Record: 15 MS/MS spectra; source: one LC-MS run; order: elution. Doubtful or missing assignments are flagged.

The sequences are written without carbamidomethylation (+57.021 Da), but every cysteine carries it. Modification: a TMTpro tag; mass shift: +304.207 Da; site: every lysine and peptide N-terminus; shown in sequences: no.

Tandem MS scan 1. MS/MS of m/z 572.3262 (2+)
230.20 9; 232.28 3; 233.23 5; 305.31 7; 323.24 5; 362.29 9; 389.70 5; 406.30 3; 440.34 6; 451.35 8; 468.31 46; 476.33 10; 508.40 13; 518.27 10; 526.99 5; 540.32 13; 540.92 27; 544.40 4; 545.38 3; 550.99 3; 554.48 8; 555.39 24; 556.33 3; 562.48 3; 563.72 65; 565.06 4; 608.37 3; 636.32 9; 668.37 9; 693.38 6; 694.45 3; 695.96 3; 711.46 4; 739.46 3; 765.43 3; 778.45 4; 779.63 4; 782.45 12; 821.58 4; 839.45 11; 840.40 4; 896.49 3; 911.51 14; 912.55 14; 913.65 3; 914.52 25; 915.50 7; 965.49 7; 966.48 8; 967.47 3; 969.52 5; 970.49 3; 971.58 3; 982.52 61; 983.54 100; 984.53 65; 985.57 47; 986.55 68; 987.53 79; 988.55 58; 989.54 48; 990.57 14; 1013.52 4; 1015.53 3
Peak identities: nothing assigned
Ranking: no reliable match

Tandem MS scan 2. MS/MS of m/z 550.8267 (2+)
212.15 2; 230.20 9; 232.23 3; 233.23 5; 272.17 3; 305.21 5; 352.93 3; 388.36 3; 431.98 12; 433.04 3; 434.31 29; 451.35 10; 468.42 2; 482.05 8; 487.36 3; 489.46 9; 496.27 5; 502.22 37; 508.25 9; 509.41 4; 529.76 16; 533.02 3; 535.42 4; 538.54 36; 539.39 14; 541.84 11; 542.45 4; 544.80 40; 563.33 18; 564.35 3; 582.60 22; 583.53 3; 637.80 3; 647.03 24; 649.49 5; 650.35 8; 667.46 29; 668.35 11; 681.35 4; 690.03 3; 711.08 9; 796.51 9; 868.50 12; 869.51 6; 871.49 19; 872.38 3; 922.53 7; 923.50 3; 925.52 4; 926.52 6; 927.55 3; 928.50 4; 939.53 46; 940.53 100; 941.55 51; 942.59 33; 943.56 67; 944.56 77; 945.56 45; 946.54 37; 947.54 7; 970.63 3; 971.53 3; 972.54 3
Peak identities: nothing assigned
Ranking: no peptide assigned

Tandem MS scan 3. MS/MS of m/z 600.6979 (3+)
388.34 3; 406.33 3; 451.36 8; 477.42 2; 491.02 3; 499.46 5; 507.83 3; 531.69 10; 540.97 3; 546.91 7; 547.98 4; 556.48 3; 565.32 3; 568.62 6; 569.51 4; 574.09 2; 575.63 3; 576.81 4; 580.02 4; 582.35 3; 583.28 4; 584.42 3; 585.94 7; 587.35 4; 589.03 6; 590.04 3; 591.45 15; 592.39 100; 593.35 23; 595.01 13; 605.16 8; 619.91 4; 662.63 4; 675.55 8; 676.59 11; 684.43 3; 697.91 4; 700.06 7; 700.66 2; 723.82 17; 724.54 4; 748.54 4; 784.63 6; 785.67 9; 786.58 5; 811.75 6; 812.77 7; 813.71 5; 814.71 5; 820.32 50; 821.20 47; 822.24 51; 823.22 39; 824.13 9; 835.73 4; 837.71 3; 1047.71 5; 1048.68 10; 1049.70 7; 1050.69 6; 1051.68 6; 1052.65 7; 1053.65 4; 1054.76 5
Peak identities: 451.36 y1 +K; 406.33 b1 +T; 477.42 b2 +A; 592.39 b3 +D; 595.01 p-H2O+++; 593.35 b3 isotope
Ranking: {"TADPNNKK": "leaning, 80%", "something unlisted": "doubtful, 20%"}

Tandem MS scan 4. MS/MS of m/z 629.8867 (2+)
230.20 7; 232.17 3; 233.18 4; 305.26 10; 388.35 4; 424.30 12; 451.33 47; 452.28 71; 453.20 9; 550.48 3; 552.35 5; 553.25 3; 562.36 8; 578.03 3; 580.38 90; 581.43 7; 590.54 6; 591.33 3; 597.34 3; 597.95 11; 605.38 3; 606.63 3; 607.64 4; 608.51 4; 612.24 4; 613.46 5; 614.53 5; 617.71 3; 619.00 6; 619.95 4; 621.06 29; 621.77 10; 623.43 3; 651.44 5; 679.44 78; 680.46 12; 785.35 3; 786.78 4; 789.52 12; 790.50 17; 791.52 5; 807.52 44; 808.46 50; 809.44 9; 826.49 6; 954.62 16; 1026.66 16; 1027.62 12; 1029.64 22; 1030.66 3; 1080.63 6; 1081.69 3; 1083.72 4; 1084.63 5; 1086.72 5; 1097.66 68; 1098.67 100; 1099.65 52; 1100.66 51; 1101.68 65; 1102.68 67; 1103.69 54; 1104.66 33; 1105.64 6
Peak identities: nothing assigned
Ranking: no confident match

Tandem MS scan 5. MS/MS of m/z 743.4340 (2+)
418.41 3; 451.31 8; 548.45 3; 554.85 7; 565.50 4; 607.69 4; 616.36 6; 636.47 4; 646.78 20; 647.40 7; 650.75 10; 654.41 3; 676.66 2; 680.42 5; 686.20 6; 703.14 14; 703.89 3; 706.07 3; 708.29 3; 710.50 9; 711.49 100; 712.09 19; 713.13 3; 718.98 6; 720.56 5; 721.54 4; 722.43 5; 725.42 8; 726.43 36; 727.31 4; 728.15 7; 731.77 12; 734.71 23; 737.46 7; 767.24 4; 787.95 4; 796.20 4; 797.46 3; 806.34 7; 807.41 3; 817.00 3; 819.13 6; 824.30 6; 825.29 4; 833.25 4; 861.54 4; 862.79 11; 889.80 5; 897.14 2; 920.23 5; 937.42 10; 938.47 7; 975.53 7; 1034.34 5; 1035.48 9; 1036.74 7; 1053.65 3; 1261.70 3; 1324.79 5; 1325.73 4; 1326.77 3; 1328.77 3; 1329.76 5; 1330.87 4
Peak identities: nothing assigned
Ranking: not identified

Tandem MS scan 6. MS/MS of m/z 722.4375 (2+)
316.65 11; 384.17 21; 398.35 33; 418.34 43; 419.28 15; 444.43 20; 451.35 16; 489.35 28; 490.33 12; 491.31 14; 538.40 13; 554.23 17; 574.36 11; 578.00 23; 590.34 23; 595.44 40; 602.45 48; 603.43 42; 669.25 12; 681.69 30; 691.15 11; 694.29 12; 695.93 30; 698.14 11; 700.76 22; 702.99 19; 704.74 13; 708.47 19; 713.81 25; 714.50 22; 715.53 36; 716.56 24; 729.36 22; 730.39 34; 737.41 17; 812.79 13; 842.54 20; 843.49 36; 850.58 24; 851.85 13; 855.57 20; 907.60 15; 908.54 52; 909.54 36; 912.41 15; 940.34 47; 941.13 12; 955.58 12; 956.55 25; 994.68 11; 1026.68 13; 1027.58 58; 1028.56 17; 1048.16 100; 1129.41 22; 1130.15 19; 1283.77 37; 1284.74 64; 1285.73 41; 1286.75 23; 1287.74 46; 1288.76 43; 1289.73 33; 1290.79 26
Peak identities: nothing assigned
Ranking: unknown

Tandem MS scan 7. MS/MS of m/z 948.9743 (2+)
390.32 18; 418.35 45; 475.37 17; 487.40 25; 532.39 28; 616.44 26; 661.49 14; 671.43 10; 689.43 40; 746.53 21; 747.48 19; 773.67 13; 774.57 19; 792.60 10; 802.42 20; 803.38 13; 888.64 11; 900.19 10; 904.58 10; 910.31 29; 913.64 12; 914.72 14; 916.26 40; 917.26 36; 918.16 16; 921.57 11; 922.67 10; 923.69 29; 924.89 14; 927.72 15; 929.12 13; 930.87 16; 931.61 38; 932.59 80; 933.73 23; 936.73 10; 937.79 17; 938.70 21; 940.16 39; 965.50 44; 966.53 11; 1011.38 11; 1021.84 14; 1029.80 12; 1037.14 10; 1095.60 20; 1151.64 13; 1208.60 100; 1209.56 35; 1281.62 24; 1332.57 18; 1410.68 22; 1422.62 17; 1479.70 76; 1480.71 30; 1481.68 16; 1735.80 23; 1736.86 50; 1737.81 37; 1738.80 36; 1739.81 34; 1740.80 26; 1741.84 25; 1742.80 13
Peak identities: nothing assigned
Ranking: not identified

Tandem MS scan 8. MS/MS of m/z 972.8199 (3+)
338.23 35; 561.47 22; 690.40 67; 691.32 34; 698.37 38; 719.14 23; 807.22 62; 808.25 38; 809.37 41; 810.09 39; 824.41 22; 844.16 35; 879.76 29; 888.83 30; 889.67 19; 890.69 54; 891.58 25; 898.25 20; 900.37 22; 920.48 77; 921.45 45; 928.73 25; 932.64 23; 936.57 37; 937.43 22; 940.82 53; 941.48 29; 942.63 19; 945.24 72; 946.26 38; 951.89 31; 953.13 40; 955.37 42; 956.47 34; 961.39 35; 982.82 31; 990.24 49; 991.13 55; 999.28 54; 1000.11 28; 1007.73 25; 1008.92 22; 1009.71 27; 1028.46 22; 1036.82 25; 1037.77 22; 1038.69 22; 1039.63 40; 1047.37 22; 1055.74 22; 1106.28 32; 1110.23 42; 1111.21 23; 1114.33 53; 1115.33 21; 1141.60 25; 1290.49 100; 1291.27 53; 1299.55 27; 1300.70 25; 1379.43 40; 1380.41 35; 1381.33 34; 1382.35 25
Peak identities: 338.23 y2 +YR; 698.37 y6; 900.37 y8 +SD; 1028.46 y9 +Q; 1141.60 y10 +I; 1299.55 y12 +SA; 940.82 y17++; 809.37 b8++; 888.83 b10++ +SA; 945.24 b11++ +I; 1110.23 b14++ +QSD; 1290.49 b18++; 879.76 b10-H2O++; 1300.70 y12 isotope
Ranking: {"KHYGCSLYSAIQSDTSGDYR": "leaning, 75%", "something unlisted": "doubtful, 25%"}

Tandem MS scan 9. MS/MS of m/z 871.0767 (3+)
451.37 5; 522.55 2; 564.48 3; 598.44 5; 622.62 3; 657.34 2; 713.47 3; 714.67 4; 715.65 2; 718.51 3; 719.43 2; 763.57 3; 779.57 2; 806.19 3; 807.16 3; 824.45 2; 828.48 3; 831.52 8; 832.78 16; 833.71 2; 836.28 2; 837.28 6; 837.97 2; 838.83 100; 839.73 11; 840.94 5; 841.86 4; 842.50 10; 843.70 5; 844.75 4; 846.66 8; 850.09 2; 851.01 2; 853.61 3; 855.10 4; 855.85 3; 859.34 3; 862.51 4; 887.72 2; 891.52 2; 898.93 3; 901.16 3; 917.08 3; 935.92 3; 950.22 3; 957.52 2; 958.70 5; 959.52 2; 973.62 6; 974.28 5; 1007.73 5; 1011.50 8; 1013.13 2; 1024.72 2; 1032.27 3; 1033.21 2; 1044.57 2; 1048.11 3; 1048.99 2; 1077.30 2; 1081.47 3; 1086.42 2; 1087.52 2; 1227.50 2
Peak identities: 451.37 y1 +K; 598.44 y2 +F; 713.47 y3 +D; 718.51 b3 +IYH; 831.52 b4 +L; 763.57 b10++; 824.45 y4-H2O; 714.67 b10-H3PO4++; 901.16 b13-H3PO4++; 958.70 b14-H3PO4++; 1032.27 b15-H3PO4++; 842.50 y4 or y11++; 838.83 p-H3PO4+++
Ranking: {"IYHLPDAES(ph)DEDEDFK": "confident, 99%"}

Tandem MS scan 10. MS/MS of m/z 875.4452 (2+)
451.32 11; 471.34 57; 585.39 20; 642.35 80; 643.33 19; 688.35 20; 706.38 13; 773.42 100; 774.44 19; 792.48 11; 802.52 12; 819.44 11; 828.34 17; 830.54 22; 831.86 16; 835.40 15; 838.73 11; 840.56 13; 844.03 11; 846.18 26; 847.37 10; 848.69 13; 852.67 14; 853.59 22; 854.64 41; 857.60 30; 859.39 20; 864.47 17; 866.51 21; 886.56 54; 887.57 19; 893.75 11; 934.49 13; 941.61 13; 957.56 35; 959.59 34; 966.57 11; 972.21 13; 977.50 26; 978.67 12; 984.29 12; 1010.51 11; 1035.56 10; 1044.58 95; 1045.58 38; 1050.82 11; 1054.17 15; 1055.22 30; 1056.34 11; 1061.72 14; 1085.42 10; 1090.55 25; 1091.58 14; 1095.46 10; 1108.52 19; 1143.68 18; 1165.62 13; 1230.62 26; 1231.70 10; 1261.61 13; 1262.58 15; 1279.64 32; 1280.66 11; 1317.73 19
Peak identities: nothing assigned
Ranking: unidentified

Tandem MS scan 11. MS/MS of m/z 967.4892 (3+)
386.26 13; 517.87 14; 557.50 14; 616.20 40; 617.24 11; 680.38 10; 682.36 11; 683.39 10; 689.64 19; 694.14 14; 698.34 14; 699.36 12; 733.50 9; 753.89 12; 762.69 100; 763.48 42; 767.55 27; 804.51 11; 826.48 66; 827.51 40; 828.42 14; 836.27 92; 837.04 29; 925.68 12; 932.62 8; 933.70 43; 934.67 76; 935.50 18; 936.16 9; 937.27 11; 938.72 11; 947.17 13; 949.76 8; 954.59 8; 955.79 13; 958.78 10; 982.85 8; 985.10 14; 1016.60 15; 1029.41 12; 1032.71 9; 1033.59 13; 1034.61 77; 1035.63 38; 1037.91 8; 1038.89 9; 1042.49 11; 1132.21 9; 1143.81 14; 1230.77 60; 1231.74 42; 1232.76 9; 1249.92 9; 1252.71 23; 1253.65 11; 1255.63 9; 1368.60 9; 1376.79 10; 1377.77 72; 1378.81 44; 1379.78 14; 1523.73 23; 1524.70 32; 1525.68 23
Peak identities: 386.26 y3 +NPR; 616.20 y5 +TE; 826.48 y7 +PL; 954.59 y8 +Q; 1255.63 y11 +GDE; 1523.73 y14 +PGN; 762.69 y14++; 836.27 y15++ +F; 733.50 b4; 804.51 b5 +A; 1034.61 b7 +ET; 1230.77 b9 +PV; 1377.77 b10 +F; 1037.91 b17++; 1016.60 b7-H2O; 933.70 b6 or y17++; 617.24 y5 isotope; 827.51 y7 isotope; 1035.63 b7 isotope; 1231.74 b9 isotope; 1378.81 b10 isotope
Ranking: {"LDLSAETPVFPGNGDEQPLTENPR": "fairly confident, 90%"}

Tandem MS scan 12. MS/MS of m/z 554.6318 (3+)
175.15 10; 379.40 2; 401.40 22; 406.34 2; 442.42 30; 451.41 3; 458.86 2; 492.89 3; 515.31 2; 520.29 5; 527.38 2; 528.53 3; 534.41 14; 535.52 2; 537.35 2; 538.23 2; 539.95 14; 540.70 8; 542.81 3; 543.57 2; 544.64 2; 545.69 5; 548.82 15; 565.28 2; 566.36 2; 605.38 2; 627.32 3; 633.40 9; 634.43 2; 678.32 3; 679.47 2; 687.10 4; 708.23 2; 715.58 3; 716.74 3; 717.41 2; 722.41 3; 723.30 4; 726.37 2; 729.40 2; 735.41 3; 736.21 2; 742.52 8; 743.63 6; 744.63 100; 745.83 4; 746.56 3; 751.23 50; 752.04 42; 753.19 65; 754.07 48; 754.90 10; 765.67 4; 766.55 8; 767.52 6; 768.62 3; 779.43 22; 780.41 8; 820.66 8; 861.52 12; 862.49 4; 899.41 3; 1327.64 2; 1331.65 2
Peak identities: nothing assigned
Ranking: no peptide assigned

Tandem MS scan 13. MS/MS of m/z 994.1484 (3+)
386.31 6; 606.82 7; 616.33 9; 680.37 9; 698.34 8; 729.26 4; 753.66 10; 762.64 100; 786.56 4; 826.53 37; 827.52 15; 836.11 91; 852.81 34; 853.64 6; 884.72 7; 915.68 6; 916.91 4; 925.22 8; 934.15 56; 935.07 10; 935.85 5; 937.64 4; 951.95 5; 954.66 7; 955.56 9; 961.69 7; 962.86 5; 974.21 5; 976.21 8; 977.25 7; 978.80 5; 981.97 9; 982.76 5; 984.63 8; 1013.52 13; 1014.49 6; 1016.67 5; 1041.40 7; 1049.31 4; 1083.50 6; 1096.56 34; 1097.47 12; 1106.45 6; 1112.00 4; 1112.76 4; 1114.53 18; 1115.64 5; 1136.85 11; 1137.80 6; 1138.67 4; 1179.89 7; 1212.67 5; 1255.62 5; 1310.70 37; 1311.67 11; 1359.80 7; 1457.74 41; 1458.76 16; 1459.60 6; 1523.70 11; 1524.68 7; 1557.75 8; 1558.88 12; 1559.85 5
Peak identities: 386.31 y3 +NPR; 616.33 y5 +TE; 826.53 y7 +PL; 954.66 y8 +Q; 1083.50 y9 +E; 1255.62 y11 +GD; 1523.70 y14 +PGN; 762.64 y14++; 836.11 y15++ +F; 934.15 y17++ +PV; 984.63 y18++ +T; 1049.31 y19++ +E; 1013.52 b6; 1114.53 b7 +T; 1310.70 b9 +PV; 1457.74 b10 +F; 753.66 y14-H2O++; 786.56 b5-H3PO4; 915.68 b6-H3PO4; 1016.67 b7-H3PO4; 1096.56 b7-H2O; 1212.67 b9-H3PO4; 1359.80 b10-H3PO4; 680.37 b10-H3PO4++; 827.52 y7 isotope; 1014.49 b6 isotope; 1097.47 b7-H2O isotope; 1115.64 b7 isotope; 1311.67 b9 isotope; 1458.76 b10 isotope; 1524.68 y14 isotope
Ranking: {"LDLS(ph)AETPVFPGNGDEQPLTENPR": "confident, 99%"}

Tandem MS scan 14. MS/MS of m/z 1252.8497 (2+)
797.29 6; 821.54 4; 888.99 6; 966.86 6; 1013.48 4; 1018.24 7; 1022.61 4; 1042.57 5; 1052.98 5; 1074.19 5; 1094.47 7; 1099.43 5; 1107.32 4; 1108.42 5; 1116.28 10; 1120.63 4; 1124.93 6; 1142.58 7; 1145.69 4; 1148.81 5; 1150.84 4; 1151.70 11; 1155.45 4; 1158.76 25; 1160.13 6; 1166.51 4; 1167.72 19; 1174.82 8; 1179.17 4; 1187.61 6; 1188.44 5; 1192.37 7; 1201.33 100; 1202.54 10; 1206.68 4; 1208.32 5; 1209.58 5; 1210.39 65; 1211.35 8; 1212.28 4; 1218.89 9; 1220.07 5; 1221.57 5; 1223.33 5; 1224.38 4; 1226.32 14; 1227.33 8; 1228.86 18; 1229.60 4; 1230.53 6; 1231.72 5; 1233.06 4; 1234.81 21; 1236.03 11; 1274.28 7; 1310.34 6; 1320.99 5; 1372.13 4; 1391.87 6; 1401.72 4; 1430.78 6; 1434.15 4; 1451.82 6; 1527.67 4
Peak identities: nothing assigned
Ranking: no peptide assigned

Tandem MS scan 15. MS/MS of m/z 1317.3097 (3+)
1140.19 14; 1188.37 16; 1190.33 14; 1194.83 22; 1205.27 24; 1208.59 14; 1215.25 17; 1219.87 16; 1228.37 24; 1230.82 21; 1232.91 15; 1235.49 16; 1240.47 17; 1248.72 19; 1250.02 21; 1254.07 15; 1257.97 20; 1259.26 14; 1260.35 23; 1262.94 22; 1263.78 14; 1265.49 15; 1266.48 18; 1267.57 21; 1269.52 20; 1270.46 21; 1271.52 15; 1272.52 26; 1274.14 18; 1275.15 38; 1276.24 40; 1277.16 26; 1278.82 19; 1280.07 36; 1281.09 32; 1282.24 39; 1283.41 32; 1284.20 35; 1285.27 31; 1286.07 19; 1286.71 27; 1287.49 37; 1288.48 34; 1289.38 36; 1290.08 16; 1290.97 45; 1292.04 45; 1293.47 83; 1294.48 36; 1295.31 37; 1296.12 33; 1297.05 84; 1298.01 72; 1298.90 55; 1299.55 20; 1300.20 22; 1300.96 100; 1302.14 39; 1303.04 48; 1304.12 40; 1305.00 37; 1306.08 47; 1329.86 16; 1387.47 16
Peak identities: nothing assigned
Ranking: no reliable match

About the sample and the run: In terms of species, the sample is from Rattus norvegicus. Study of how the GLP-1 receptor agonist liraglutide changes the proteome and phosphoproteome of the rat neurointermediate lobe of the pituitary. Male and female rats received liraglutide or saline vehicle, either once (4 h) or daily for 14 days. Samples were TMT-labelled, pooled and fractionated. Trypsin digestion, TMTpro 16-plex labelling, high pH reversed-phase fractionation (20 fractions), optional TiO2/FeNTA phosphopeptide enrichment, nano-LC-MS/MS on Orbitrap Fusion Lumos. The sample: material: neurointermediate lobe of pituitary; strain: Sprague Dawley; fraction: 12. Proteins were cut into peptides with trypsin. Measured on Orbitrap Fusion Lumos (CID). The fragment scans are low resolution (about ±0.5 m/z).